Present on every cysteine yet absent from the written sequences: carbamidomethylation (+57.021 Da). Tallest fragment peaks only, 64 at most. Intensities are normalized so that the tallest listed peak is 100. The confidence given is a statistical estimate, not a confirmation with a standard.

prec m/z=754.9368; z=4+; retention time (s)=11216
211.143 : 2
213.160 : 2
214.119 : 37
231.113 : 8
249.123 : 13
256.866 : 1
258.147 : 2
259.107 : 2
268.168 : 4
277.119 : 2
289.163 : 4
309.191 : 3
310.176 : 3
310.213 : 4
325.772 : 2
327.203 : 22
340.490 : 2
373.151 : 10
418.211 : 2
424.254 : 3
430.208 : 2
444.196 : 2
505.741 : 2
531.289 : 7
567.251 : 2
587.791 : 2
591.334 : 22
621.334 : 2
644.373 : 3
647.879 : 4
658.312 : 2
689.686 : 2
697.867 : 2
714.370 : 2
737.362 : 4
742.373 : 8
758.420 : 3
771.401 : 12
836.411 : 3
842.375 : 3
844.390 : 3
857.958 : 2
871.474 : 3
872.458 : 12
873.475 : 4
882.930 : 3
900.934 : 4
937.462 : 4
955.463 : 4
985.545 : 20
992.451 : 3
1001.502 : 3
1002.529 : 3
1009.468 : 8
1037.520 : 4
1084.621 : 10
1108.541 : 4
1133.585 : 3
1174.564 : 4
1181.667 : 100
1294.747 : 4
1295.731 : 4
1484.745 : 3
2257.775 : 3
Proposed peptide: RTLILEGLEKAERNVLPVLNNLLENR 0.90
Formula: C132H230N40O40
Theoretical neutral mass: 3015.7193 Da
Precursor error: -0.4 ppm
Protein match: von Willebrand factor A domain-containing protein 8 (VWA8, A3KMH1)
Position in protein: 171-196
Fragment assignments:
mz,ion
211.143,LP internal
213.160,VL internal
214.119,NV internal
258.147,EK internal
289.163,y2
310.213,VLP internal
327.203,NVL internal
418.211,y3
424.254,NVLP internal
531.289,y4
591.334,y10++
644.373,y5
647.879,y11++
758.420,y6
872.458,y7
985.545,y8
1084.621,y9
1181.667,y10
1294.747,y11

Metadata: The sample was obtained from Homo sapiens. Sample conditions: material: colon mucosa biopsy; clinical group: rheumatoid arthritis, gastrointestinal healthy; method: label-free LC-MS/MS, Q Exactive Plus, positive DDA. Fragmentation: HCD.